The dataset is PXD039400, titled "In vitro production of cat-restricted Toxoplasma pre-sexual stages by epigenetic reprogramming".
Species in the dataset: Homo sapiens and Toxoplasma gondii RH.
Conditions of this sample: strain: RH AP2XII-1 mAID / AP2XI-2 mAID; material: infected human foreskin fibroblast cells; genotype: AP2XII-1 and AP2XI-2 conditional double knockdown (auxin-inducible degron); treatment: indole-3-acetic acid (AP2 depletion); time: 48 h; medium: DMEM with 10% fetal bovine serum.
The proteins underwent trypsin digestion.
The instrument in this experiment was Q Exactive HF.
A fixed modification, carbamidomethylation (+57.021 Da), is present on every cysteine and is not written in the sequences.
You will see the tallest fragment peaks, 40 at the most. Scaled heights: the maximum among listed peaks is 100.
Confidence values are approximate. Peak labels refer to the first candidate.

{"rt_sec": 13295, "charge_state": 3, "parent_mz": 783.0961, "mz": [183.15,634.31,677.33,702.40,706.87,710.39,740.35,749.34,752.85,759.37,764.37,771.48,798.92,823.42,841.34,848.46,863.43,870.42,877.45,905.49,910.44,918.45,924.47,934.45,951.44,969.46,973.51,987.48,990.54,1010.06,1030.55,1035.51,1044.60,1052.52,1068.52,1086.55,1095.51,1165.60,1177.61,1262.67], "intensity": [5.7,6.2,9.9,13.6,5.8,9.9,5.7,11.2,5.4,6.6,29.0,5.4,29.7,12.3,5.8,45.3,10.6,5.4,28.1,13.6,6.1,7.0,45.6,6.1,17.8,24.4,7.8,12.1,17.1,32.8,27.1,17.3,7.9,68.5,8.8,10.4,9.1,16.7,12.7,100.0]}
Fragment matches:
* 771.48 = y9
* 1030.55 = y12 +GSD
* 706.87 = y16^2+
* 798.92 = y18^2+ +AL
* 848.46 = y19^2+ +V
* 1010.06 = y22^2+ +PLL
Sequence: EAQPLLVALSASHGSDGAALAGALK
How sure: 90%
Other contenders: none in contention
PTMs: none
Elemental formula: C102H171N29O34
Mass error: +5.2 ppm
Bonds covered: 6 of 24
Organism: Toxoplasma gondii
Stretches of unproven order: E1-Q3, P4-L6, A8-L9, S10-H13, G14-D16, G17-K25
Probable second peptide in the scan: KLDDQANTTVPIQTMQEFLR (3+), giving y6 823.42, y7 924.47, b9 987.48, y8 1052.52, b10 1086.55, y9 1165.60, y10 1262.67